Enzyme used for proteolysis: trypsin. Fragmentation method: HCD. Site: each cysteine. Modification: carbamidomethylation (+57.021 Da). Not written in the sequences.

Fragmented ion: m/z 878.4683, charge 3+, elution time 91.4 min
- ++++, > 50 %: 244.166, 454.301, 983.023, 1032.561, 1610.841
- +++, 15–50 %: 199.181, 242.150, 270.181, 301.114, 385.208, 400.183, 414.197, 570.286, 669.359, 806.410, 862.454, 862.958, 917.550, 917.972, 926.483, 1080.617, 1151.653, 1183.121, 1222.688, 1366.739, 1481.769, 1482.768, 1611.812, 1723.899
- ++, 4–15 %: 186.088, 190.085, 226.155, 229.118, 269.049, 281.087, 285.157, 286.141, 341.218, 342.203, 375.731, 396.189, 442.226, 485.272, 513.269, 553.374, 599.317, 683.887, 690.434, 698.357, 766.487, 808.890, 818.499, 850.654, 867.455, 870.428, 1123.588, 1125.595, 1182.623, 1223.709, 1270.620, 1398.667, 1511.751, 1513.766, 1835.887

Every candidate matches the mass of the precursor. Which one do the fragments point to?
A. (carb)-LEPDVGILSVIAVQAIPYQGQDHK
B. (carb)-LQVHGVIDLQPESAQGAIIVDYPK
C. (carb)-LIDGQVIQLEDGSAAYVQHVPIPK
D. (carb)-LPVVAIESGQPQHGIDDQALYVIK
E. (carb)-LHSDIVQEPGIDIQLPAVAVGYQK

Candidate C.

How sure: 99%
Assigned peaks:
internal GQ 186.088
y(2)-H2O 226.155
internal ID 229.118
internal IQ 242.150
y(2) 244.166
b(2) 270.181
internal GQV 285.157
internal IDG 286.141
internal DGQ 301.114
internal QVI 341.218
b(3) 385.208
internal DGQV 400.183
internal IDGQ 414.197
b(4) 442.226
y(4) 454.301
y(5) 553.374
b(5) 570.286
b(6) 669.359
y(13)++ 683.887
y(6) 690.434
y(7) 818.499
y(16)++ 862.454
y(16)++ 13C 862.958
y(8) 917.550
y(17)-NH3++ 917.972
y(17)++ 926.483
y(18)++ 983.023
y(19)++ 1032.561
y(9) 1080.617
y(10) 1151.653
y(22)++ 1182.623
y(22)++ 13C 1183.121
y(11) 1222.688
y(13) 1366.739
y(14) 1481.769
b(14) 1482.768
y(15) 1610.841
y(16) 1723.899